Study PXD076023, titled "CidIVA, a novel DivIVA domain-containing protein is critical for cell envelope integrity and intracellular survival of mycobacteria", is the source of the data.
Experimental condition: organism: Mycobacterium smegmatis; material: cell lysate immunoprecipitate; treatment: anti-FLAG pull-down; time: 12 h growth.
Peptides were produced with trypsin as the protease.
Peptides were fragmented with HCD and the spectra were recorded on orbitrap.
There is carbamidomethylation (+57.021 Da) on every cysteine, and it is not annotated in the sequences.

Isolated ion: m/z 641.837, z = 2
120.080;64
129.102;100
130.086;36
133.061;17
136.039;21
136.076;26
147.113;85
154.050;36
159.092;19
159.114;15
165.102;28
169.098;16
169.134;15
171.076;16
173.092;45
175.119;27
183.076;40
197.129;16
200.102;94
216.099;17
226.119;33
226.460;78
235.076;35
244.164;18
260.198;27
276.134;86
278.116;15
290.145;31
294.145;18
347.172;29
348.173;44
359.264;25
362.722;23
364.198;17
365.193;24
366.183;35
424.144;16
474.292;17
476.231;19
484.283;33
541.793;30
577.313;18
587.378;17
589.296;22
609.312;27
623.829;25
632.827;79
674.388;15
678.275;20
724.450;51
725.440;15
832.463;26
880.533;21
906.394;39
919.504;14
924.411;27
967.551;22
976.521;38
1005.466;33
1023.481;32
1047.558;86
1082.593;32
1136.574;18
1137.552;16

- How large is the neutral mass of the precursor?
  Subtract 1.00728 from the m/z and multiply the result by 2: 1281.659 Da.

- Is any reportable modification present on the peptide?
  None.

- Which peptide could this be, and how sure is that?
  EADSGVHLDVLK
Estimated confidence: secure, 99%

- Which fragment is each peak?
  129.102 [y1-H2O], 130.086 [y1-NH3], 147.113 [y1], 173.092 [a2], 183.076 [b2-H2O], 260.198 [y2], 359.264 [y3], 362.722 [y6++], 474.292 [y4], 484.283 [y9++], 541.793 [y10++], 577.313 [y11++], 587.378 [y5], 632.827 [prec-H2O++], 678.275 [b7-H2O], 724.450 [y6], 880.533 [y8], 906.394 [b9-H2O], 924.411 [b9], 967.551 [y9], 1005.466 [b10-H2O], 1023.481 [b10], 1082.593 [y10], 1136.574 [b11]

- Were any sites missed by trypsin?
  None present.